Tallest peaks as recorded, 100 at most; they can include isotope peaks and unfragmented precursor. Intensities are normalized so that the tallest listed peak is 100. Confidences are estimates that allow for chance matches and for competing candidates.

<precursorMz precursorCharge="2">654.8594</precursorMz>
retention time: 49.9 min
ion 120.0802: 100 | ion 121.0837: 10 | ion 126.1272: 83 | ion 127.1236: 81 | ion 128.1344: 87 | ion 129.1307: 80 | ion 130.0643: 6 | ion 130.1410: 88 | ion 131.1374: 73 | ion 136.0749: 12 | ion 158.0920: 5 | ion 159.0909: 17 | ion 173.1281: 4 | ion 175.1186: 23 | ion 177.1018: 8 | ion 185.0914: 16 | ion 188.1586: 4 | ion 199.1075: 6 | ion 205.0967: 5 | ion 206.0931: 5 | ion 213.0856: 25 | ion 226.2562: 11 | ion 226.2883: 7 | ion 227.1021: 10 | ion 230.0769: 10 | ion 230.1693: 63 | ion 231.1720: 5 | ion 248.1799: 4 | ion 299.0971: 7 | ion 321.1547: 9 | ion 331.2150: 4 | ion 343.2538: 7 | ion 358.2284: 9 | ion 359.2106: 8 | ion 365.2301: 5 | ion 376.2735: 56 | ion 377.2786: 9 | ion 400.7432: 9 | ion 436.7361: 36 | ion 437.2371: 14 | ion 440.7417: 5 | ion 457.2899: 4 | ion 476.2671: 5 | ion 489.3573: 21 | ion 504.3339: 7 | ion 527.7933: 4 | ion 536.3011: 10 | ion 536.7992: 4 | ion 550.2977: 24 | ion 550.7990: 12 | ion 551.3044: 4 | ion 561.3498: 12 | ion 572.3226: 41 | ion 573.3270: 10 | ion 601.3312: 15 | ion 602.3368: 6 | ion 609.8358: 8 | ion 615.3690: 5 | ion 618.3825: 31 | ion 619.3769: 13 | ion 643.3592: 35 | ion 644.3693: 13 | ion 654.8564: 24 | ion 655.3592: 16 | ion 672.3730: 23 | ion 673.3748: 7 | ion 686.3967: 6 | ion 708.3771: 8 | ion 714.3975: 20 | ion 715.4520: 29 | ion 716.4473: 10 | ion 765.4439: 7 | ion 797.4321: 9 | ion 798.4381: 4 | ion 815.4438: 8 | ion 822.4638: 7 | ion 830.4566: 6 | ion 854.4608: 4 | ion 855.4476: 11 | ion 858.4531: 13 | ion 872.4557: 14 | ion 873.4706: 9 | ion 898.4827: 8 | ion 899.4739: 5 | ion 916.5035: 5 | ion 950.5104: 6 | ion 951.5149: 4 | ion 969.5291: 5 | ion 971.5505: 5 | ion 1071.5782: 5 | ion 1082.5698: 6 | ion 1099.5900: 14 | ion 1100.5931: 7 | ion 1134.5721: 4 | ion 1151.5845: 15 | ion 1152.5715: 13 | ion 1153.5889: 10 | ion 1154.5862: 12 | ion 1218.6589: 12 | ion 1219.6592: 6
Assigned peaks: 175.12 -> y1, 708.38 -> y5, 950.51 -> y7, 359.21 -> b1, 601.33 -> b3, 672.37 -> b4, 858.45 -> b5, 971.55 -> b6, 158.09 -> y1-NH3, 321.15 -> y2-NH3, 331.22 -> a1, 830.46 -> a5, 654.86 -> precursor++, 136.07 -> immonium Y, 159.09 -> immonium W, 230.17 -> intact tag, 126.13 -> reporter ion, 127.12 -> reporter ion, 128.13 -> reporter ion, 129.13 -> reporter ion, 130.14 -> reporter ion, 131.14 -> reporter ion, 231.17 -> intact tag isotope, 602.34 -> b3 isotope, 655.36 -> precursor++ isotope, 673.37 -> b4 isotope, 951.51 -> y7 isotope
Best match: [TMT6plex]-EIEAWIYR - high
Modified residues: a TMT 6/10/11-plex tag on the N-terminus | Precursor mass error: -2.6 ppm | Bonds covered: 6 of 7 | Protein's organism: Homo sapiens

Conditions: Sample: Homo sapiens. Experimental condition: strain: SaOS-2; material: osteosarcoma cells; tmt mix: MST4 overexpression and empty vector control, three replicates each. Digested with trypsin. MS2 spectra: HCD, acquired on Orbitrap Fusion.